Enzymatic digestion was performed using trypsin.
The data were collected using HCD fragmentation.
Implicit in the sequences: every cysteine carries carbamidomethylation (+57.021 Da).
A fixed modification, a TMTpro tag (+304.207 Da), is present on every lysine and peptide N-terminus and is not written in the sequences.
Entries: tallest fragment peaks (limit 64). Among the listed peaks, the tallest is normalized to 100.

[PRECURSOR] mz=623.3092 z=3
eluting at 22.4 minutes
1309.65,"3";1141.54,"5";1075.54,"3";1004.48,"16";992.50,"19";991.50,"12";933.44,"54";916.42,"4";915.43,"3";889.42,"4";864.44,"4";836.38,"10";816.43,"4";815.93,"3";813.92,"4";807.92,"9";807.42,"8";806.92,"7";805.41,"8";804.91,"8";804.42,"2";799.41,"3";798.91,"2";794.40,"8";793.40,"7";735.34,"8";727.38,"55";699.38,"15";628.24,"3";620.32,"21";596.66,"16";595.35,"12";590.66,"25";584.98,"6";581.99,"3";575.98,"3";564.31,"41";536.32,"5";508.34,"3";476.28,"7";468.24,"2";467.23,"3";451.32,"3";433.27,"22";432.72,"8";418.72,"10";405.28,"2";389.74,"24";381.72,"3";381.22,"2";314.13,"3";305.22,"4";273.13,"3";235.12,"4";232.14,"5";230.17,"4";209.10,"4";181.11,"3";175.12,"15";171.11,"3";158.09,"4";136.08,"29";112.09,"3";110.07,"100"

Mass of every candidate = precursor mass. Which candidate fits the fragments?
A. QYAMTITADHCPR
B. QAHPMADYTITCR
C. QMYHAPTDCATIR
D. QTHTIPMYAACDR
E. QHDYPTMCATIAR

QMYHAPTDCATIR, option C.

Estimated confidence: 99%
Peak assignments:
- y(1), 175.12
- y(5), 620.32
- y(6), 735.34
- y(7), 836.38
- y(8), 933.44
- y(8)++, 467.23
- y(9), 1004.48
- y(10), 1141.54
- b(1), 433.27
- b(2), 564.31
- b(3), 727.38
- b(4), 864.44
- b(4)++, 432.72
- b(5)++, 468.24
- y(1)-NH3, 158.09
- y(8)-H2O, 915.43
- y(8)-NH3, 916.42
- a(1), 405.28
- a(2), 536.32
- a(3), 699.38
- HA-CO internal, 181.11
- HA internal, 209.10
- PTD internal, 314.13
- imm H, 110.07
- imm R-NH3, 112.09
- imm Y, 136.08
- whole tag, 305.22